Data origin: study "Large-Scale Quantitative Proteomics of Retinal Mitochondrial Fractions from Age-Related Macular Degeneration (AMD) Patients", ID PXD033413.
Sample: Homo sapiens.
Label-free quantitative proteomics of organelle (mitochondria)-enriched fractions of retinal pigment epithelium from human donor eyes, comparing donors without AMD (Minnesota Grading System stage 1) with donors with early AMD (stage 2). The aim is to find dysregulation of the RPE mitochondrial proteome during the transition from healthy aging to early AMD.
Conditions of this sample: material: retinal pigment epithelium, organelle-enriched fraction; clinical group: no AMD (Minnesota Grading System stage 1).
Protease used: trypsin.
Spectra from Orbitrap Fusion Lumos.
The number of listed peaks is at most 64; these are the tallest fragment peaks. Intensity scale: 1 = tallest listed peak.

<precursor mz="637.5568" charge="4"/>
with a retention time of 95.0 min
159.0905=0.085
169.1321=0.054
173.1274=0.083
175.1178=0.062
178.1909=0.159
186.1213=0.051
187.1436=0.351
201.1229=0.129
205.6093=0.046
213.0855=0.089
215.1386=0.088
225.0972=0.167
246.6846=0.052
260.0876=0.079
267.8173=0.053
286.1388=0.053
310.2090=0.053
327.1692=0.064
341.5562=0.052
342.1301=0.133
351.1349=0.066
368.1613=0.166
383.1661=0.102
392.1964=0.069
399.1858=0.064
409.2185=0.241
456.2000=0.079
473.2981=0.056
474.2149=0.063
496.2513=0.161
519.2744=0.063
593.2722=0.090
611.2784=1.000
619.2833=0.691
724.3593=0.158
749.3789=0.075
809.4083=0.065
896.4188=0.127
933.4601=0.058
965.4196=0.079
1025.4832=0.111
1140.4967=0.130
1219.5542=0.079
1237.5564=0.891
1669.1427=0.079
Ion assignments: b6 611.2784, y10 1237.5564, y10 2+ 619.2833, int(LT-CO) 187.1436, b2 225.0972, b5 496.2513, b7 724.3593, int(PDE) 342.1301, y9 1140.4967, int(SL) 201.1229, b9 896.4188, y8 1025.4832, b4 383.1661, b6-H2O 593.2722, int(PD) 213.0855, int(LT) 215.1386, int(SL-CO) 173.1274, int(GDS) 260.0876, y10-H2O 1219.5542, b10-H2O 965.4196, y6 749.3789, y4 519.2744, int(GID) 286.1388
Putative IDs:
  HSTGIDIGDSLTIPDEFTEDEKK - very strong
Modified residues: none
Error: -1.7 ppm
Share of listed intensity explained: 74%
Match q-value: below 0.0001
From protein: Mitochondrial adenyl nucleotide antiporter SLC25A24 (SLC25A24, Q6NUK1)
Neutral mass: 2546.198 Da